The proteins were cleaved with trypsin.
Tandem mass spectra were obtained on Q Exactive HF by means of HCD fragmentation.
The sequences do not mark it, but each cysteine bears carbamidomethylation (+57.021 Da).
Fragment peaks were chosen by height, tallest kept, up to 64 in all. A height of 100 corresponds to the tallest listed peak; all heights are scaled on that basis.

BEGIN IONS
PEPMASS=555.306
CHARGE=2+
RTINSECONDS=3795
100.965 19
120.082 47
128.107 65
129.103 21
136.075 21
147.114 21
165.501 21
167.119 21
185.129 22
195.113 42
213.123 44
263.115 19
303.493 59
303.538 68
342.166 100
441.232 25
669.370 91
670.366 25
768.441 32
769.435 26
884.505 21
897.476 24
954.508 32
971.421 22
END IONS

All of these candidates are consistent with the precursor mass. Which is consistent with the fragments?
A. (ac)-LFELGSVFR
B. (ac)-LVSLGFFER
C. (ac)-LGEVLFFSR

C. Series b and y, matched ions: 1 for A, 1 for B and 7 for C.

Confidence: 90%
Fragment annotation:
- b3, 342.166
- y5, 669.370
- a1, 128.107
- imm F, 120.082
- b2, 213.123
- b2-H2O, 195.113
- y8, 954.508
- y6, 768.441
- b4, 441.232
- y7, 897.476
- a2, 185.129